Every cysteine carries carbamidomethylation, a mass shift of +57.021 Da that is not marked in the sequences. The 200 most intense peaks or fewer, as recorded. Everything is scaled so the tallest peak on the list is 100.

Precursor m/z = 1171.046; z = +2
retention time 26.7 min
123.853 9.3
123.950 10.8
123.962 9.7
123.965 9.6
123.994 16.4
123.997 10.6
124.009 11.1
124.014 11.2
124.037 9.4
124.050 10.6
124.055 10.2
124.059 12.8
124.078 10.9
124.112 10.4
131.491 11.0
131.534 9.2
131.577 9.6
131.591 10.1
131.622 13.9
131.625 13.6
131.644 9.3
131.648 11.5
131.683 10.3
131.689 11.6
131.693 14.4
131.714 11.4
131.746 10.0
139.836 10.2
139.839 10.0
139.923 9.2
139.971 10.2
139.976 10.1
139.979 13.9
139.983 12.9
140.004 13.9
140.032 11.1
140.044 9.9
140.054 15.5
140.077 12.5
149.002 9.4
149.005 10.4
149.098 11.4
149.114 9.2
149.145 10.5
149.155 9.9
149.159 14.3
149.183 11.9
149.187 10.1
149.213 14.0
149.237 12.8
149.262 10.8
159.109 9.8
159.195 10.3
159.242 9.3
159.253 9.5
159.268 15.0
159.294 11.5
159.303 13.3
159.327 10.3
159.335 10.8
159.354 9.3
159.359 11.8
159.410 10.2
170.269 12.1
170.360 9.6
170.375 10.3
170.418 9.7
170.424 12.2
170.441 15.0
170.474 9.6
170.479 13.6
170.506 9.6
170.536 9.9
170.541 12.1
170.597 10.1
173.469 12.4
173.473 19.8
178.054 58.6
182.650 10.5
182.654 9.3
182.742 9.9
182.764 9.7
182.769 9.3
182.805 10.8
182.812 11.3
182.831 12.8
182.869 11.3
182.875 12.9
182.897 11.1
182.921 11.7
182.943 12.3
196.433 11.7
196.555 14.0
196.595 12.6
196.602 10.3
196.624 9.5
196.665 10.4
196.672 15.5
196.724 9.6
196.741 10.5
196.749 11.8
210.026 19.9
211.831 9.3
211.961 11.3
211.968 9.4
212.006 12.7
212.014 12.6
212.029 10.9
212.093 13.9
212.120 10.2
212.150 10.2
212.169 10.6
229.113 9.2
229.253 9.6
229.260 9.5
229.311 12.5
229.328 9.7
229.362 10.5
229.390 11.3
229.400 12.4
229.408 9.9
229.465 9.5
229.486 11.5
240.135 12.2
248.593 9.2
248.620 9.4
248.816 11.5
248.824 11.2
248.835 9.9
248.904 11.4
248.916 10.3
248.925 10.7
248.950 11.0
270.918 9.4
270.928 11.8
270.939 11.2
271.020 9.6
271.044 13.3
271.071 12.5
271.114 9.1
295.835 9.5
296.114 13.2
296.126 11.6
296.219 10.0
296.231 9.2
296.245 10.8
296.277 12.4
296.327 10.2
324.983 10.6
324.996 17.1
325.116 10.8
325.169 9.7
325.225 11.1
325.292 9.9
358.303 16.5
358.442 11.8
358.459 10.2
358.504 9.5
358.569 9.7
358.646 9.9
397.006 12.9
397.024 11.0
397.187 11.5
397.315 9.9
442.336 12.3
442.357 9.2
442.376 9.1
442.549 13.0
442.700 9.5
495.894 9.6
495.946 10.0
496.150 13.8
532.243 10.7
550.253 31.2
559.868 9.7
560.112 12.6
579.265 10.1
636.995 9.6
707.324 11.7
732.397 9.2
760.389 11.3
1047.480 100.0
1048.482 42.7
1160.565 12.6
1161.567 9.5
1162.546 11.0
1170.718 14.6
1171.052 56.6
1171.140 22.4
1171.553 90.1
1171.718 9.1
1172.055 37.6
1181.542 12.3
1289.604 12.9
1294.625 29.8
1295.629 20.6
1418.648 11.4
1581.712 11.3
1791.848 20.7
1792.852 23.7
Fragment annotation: 579.27 y5 | 707.32 y6 +Q | 1047.48 y9 +PGW | 1160.57 y10 +L | 1289.60 y11 +E | 1418.65 y12 +E | 1581.71 y13 +Y | 1791.85 y15 +PI | 550.25 b4 | 760.39 b6 +PI | 1181.54 b9 +YEE | 1294.63 b10 +L | 240.14 b2-H2O | 532.24 b4-H2O | 732.40 a6 | 1162.55 precursor-NH3^2+ | 1171.05 precursor^2+ | 1048.48 y9 isotope | 1161.57 y10 isotope | 1171.55 precursor^2+ isotope | 1172.06 precursor^2+ 2nd isotope | 1295.63 b10 isotope | 1792.85 y15 isotope
Plausible peptides:
1. KEYEPIYEELPGWQEDTSK 90%
Mods: none
Chemical formula: C106H153N23O37
Species: Kuenenia stuttgartiensis

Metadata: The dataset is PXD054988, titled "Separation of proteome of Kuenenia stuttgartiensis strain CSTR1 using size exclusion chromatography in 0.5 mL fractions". The sample was taken from Candidatus Kuenenia stuttgartensis. Sample details: run type: fraction series; strain: CSTR1; material: cell extract; extract: size exclusion fraction F17 (0.5 mL); fraction: F17. The sample was digested using trypsin. Which instrument and fragmentation? Orbitrap Fusion and HCD.